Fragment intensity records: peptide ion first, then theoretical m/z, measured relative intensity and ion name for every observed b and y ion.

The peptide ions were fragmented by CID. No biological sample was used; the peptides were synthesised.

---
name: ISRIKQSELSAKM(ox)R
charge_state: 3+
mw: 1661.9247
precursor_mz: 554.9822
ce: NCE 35
mass_to_charge: [528.314, 608.318, 721.403, 598.404, 521.286, 363.735, 361.205, 471.772, 450.249, 942.537, 470.309, 726.462, 671.396, 469.242, 357.224, 304.663, 175.119, 937.477, 744.914, 607.349, 407.251, 850.445, 775.428, 261.147, 322.154, 653.861, 597.319, 813.494, 201.123, 1055.621, 1065.536, 1142.653, 1341.785, 179.116]
rel: [100, 41, 23, 23, 21, 21, 19, 16, 15, 13, 11, 11, 10, 10, 10, 9, 9, 9, 8, 7, 6, 6, 5, 5, 5, 3, 3, 2, 2, 2, 1, 1, 1, 1]
assignment: ["b9^2", "y5", "y6", "b5", "y4", "b6^2", "y6^2", "b8^2", "y3", "b8", "b4", "b6", "b12^2", "y8^2", "b3", "y5^2", "y1", "y8", "b13^2", "b11^2", "b7^2", "y7", "y13^2", "y4^2", "y2", "y11^2", "y10^2", "b7", "b2", "b9", "y9", "b10", "b12", "b3^2"]

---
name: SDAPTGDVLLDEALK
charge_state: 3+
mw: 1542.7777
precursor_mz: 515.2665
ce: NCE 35
mass_to_charge: [688.388, 575.304, 401.239, 801.472, 344.697, 671.367, 450.774, 743.321, 635.848, 856.405, 203.066, 260.197, 460.277, 274.103, 644.252, 472.204, 288.155, 331.234, 147.113, 371.156, 508.287, 728.880, 587.322, 900.540, 230.642, 969.489, 1015.567, 1084.516, 166.121]
rel: [100, 63, 50, 31, 23, 10, 9, 9, 8, 7, 7, 6, 5, 5, 4, 3, 3, 3, 2, 2, 1, 1, 1, 1, 1, 1, 1, 1, 1]
assignment: ["y6", "y5", "y7^2", "y7", "y6^2", "y13^2", "y8^2", "b8", "y12^2", "b9", "b2", "y2", "y4", "b3", "b7", "b5", "y5^2", "y3", "y1", "b4", "y9^2", "y14^2", "y11^2", "y8", "y4^2", "b10", "y9", "b11", "y3^2"]

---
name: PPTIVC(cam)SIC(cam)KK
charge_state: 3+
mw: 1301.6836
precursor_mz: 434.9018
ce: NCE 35
mass_to_charge: [603.323, 508.313, 635.354, 409.245, 554.796, 548.323, 795.385, 504.272, 755.376, 447.730, 318.181, 668.344, 894.454, 274.665, 578.796, 275.208, 147.113, 195.113, 1007.538, 868.460, 296.160, 218.123, 1028.490, 1108.585, 435.238, 138.108]
rel: [100, 12, 12, 10, 9, 6, 5, 4, 3, 3, 3, 2, 2, 1, 1, 1, 1, 1, 1, 1, 1, 1, 1, 1, 1, 1]
assignment: ["y10^2", "b5", "y5", "b4", "y9^2", "y4", "y6", "y8^2", "b7", "y7^2", "y5^2", "b6", "y7", "y4^2", "b10^2", "y2", "y1", "b2", "y8", "b8", "b3", "y3^2", "b9", "y9", "y3", "y2^2"]

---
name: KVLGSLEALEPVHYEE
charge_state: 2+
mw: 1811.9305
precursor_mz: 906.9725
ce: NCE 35
mass_to_charge: [833.446, 773.346, 1040.599, 768.925, 1236.720, 687.393, 577.225, 1086.510, 727.435, 1015.473, 798.472, 1373.779, 842.925, 1472.690, 1585.774, 1215.553, 598.392, 1415.669, 1328.637, 440.166, 608.280, 793.391, 911.556, 485.308, 676.294, 1137.651, 1684.843, 1536.842, 341.255, 456.282, 618.864, 569.329, 398.276, 708.338, 508.240, 277.103, 399.740]
rel: [100, 100, 96, 56, 55, 38, 36, 23, 21, 19, 17, 16, 14, 14, 14, 13, 10, 9, 8, 7, 7, 6, 6, 5, 4, 4, 4, 3, 3, 3, 2, 2, 2, 2, 1, 1, 1]
assignment: ["b15^2", "y6", "b10", "b14^2", "b12", "b13^2", "y4", "y9", "b7", "y8", "b8", "b13", "y15^2", "y13", "y14", "y10", "b6", "y12", "y11", "y3", "y10^2", "y14^2", "b9", "b5", "y5", "b11", "y15", "b14", "b3", "b9^2", "b12^2", "b11^2", "b4", "y12^2", "y8^2", "y2", "b8^2"]

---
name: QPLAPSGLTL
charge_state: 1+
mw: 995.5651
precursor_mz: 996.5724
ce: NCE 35
mass_to_charge: [587.340, 658.377, 865.478, 764.430, 771.461, 490.287, 868.514, 410.240, 651.346, 594.325, 507.293, 339.203, 403.255, 346.234]
rel: [100, 33, 23, 18, 9, 8, 3, 3, 1, 1, 1, 1, 1, 1]
assignment: ["y6", "y7", "b9", "b8", "y8", "y5", "y9", "b4", "b7", "b6", "b5", "b3", "y4", "y3"]

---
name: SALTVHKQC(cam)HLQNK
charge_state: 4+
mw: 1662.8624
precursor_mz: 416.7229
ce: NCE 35
mass_to_charge: [464.910, 506.593, 400.198, 159.076, 272.160, 131.081, 398.205, 431.228, 596.804, 528.274, 646.338, 373.208, 433.248, 388.198, 389.214, 468.579, 464.227, 513.263, 369.219, 696.862, 352.519, 251.653, 472.277, 581.793, 147.113, 320.182, 702.364, 305.171, 309.820, 425.892, 261.156, 195.111, 639.357, 267.134, 289.168, 799.388, 246.482, 753.404, 737.430, 927.447, 788.922, 865.489]
rel: [100, 98, 65, 61, 53, 48, 28, 26, 18, 16, 14, 12, 11, 10, 10, 9, 8, 5, 4, 4, 4, 3, 3, 3, 3, 2, 2, 2, 2, 2, 1, 1, 1, 1, 1, 1, 1, 1, 1, 1, 1, 1]
assignment: ["y11^3", "b13^3", "y6^2", "b2", "b3", "y2^2", "y9^3", "y10^3", "y9^2", "y8^2", "y10^2", "b4", "b8^2", "b10^3", "y3", "b12^3", "y7^2", "b9^2", "b7^2", "y11^2", "y8^3", "y4^2", "b5", "b10^2", "y1", "y5^2", "b12^2", "b6^2", "y7^3", "b11^3", "y2", "y3^2", "y5", "y6^3", "b8^3", "y6", "b7^3", "y12^2", "b7", "y7", "y13^2", "b8"]